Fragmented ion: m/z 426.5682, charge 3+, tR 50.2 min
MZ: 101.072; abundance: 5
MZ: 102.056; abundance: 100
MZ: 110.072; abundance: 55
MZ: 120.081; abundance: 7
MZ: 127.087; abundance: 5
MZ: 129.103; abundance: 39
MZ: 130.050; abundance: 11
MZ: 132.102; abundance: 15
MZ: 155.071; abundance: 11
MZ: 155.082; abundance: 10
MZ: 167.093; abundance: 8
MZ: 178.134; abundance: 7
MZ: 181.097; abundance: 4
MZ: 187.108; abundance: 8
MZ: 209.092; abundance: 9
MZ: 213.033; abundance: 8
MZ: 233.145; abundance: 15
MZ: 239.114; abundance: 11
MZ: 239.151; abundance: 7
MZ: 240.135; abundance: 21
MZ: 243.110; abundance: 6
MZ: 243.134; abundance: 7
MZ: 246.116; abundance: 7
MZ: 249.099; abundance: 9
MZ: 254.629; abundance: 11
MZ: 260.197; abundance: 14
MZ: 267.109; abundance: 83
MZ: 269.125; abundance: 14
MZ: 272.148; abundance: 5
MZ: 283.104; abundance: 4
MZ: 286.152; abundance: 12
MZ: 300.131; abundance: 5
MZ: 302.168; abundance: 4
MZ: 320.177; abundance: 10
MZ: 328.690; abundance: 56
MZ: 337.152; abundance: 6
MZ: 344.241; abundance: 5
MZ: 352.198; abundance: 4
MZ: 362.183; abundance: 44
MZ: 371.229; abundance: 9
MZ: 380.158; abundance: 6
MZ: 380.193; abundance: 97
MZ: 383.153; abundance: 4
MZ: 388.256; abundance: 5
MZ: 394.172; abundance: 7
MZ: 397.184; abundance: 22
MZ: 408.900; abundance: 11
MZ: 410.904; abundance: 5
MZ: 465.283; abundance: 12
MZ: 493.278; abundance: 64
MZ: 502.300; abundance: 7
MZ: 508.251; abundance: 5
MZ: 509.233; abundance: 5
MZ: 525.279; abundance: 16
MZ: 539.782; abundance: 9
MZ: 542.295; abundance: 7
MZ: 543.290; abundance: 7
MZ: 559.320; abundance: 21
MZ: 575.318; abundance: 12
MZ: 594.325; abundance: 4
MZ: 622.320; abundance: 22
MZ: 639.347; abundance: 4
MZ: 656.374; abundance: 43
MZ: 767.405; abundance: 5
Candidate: HEIIEPGNQKL
Certainty: 99%
Elemental formula: C56H92N16O18
Calculated mass: 1276.6776 Da
Bond coverage: 9 of 10
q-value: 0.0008
Observed mass: 1276.683 Da
Residues whose order the peaks leave open: H1-E2
What each peak is:
132.10 y1
260.20 y2
388.26 y3
502.30 y4
559.32 y5
656.37 y6
328.69 y6^2
267.11 b2
380.19 b3
493.28 b4
622.32 b5
371.23 y3-NH3
542.30 y5-NH3
639.35 y6-NH3
320.18 y6-NH3^2
767.41 y7-H2O
249.10 b2-H2O
362.18 b3-H2O
239.11 a2
352.20 a3
465.28 a4
594.33 a5
127.09 PG-CO internal
155.08 PG internal
243.11 NQ internal
243.13 EI internal
269.13 PGN internal
300.13 GNQ internal
397.18 PGNQ internal
525.28 PGNQK internal
101.07 immonium Q
102.06 immonium E
110.07 immonium H

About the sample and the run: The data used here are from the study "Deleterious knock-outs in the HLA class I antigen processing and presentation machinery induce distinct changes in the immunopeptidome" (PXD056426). The sample analysed here came from Homo sapiens. Sample conditions: strain: HAP1; material: cultured cells; extract: HLA class I immunopeptides (W6/32 immunoprecipitation). Peptides analyzed as is, no protease digest. Acquired on Q Exactive HF with HCD.